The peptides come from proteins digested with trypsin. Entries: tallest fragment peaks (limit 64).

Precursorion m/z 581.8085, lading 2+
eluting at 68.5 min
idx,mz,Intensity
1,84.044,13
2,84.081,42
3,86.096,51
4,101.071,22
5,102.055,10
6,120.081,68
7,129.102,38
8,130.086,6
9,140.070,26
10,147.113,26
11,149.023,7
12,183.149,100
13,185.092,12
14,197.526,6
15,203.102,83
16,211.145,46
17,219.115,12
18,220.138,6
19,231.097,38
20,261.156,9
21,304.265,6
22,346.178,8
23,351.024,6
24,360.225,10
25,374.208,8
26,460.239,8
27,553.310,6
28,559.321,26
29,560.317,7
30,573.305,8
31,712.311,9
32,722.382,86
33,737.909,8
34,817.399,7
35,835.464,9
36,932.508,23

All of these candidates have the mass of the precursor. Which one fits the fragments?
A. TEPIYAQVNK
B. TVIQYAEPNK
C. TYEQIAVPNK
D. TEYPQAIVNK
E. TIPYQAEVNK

The answer is A, TEPIYAQVNK.

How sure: 99%
Peak annotations: internal-PI-CO at 183.15; y6 at 722.38; a2 at 203.10; immonium L/I at 86.10; internal-PI at 211.15; immonium K-NH3 at 84.08; b2 at 231.10; y1-H2O at 129.10; y5 at 559.32; y1 at 147.11; immonium Q at 101.07; immonium E-H2O at 84.04; immonium E at 102.06; y3 at 360.23; y7 at 835.46; y2 at 261.16; internal-PIYAQ at 573.31; internal-PIY at 374.21; y1-NH3 at 130.09